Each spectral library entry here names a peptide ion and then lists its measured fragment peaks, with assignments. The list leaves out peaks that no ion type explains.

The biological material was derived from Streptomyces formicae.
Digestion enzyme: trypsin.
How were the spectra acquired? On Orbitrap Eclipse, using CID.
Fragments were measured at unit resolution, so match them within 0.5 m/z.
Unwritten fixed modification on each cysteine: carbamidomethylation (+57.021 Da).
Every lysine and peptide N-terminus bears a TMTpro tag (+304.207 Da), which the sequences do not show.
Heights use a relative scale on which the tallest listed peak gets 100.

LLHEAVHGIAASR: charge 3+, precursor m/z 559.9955
334.8 [17] <b(3)++>
356.2 [59] <y(7)++>
399.3 [46] <b(4)++>
404.2 [14] <y(4)>
434.8 [100] <b(5)++>
441.3 [19] <y(9)++>
484.4 [52] <b(6)++>
505.7 [15] <y(10)++>
517.4 [18] <y(5)>
531.4 [14] <b(2)>
552.8 [35] <b(7)++>
574.4 [88] <y(6) or y(11)++>
581.4 [22] <b(8)++>
668.4 [17] <b(3)>
711.4 [73] <y(7)>
712.3 [18] <y(7) isotope>
797.5 [12] <b(4)>
810.4 [19] <y(8)>
868.5 [11] <b(5)>
881.6 [15] <y(9)>
967.6 [31] <b(6)>
P(correct): 0.99

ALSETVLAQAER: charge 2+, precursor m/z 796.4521
376.2 [39] <b(1)>
489.3 [43] <b(2)>
687.5 [20] <y(6) or b(4)-H2O>
787.5 [59] <p-H2O++>
887.5 [50] <y(8)>
905.5 [31] <b(6)>
1018.6 [40] <b(7)>
1103.6 [71] <y(10)>
1216.7 [100] <y(11)>
1417.8 [53] <b(11)>
P(correct): 0.99

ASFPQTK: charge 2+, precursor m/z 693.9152
376.2 [24] <b(1)>
451.3 [13] <y(1)>
463.3 [18] <b(2)>
552.4 [9] <y(2)>
582.4 [10] <a(3)>
592.4 [17] <b(3)-H2O>
610.4 [58] <b(3)>
684.9 [49] <p-H2O++>
777.5 [100] <y(4)>
924.5 [15] <y(5)>
936.5 [9] <b(6)>
1011.6 [37] <y(6)>
P(correct): 0.95

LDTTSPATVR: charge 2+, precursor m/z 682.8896
418.3 [23] <b(1)>
533.3 [89] <b(2)>
543.4 [10] <y(5)>
630.3 [11] <y(6)>
634.3 [6] <b(3)>
674.0 [72] <p-H2O++>
731.5 [7] <y(7)>
735.5 [7] <b(4)>
804.5 [9] <b(5)-H2O>
822.5 [32] <b(5)>
832.5 [100] <y(8)>
833.4 [22] <y(8) isotope>
947.5 [44] <y(9)>
990.6 [8] <b(7)>
1073.6 [8] <b(8)-H2O>
1091.5 [10] <b(8)>
1172.6 [9] <b(9)-H2O>
1190.7 [17] <b(9)>
P(correct): 0.99

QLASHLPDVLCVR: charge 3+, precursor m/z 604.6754
412.3 [23] <b(5)-H2O++>
421.3 [68] <b(5)++>
429.8 [5] <y(7)++>
477.9 [77] <b(6)++>
486.2 [4] <y(8)++>
547.3 [4] <y(4)>
554.9 [4] <y(9)++>
583.9 [18] <b(8)++>
617.4 [7] <b(3)>
646.4 [6] <y(5)>
686.4 [3] <b(4)-H2O>
704.5 [11] <b(4)>
841.5 [5] <b(5)>
858.5 [100] <y(7)>
859.5 [33] <y(7) isotope>
954.6 [4] <b(6)>
971.5 [7] <y(8)>
972.5 [3] <y(8) isotope>
P(correct): 0.99